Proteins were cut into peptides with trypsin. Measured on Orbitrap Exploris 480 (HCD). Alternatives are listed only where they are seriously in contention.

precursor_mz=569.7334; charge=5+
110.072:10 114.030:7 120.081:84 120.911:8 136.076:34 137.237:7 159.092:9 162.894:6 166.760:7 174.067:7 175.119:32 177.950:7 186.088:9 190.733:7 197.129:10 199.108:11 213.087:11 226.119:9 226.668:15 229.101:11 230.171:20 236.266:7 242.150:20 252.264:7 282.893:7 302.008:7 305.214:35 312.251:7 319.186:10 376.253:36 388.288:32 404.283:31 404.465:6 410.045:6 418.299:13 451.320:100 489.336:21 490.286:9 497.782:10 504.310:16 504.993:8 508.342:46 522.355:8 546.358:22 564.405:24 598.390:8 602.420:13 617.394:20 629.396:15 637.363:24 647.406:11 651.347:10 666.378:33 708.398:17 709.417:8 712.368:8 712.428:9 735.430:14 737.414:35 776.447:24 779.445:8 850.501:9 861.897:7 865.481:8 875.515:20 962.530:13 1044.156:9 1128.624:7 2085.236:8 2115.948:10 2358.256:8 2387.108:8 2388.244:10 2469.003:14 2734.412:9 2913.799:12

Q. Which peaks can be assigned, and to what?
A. Imm-F = 120.081 | cleaved tag = 305.214 | b1 = 376.253 | y1 = 451.320 | b2 = 489.336 | y8^3+ = 490.286 | y2 = 508.342 | b3 = 546.358 | b4-18 = 629.396 | b4 = 647.406 | b5 = 776.447 | b6 = 875.515

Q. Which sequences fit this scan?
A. (tmtpro)-ALGTEVIQLFPEK(tmtpro)GNMGK(tmtpro)
Posterior probability: 99%

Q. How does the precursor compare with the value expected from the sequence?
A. The calculated m/z equals 569.7353; accordingly, the error equals -3.3 ppm.

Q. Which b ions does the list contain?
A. b1, b2, b3, b4, b5 and b6.